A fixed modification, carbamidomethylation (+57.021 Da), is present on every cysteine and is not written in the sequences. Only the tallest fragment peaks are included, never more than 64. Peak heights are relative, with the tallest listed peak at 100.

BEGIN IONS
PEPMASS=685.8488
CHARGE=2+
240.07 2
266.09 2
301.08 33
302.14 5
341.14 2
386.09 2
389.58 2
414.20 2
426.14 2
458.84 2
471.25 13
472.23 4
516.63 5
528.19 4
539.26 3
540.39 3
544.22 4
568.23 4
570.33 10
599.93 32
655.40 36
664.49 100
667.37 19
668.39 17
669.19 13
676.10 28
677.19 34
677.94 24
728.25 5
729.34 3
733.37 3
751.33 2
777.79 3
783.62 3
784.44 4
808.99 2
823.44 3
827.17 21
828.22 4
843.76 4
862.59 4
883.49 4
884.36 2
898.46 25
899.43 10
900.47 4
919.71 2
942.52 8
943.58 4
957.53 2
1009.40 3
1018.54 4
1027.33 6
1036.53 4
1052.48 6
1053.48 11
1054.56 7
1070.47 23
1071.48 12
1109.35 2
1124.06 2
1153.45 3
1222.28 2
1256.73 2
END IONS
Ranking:
1. (+43.01)-EKQDEQVGLPGK - 75%
2. something unlisted - 25%
Precursor neutral mass: 1369.683 Da
Fragment matches: 414.20 is y(4) | 471.25 is y(5) | 570.33 is y(6) | 942.52 is y(9) | 599.93 is y(11)²⁺ | 544.22 is b(4) | 301.08 is b(2) or y(3) | 1053.48 is b(9)-NH3 or y(10)-NH3 | 1070.47 is y(10) or b(9) | 677.19 is prec-H2O²⁺ | 472.23 is y(5) isotope | 943.58 is y(9) isotope

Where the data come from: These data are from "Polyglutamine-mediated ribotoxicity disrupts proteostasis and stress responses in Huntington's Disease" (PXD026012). The study's record names Homo sapiens and Mus musculus. Recorded for this sample: method: CID, ion trap MS/MS peak list (MaxQuant). Proteolysis was carried out with trypsin. The fragment scans are low resolution (about ±0.5 m/z).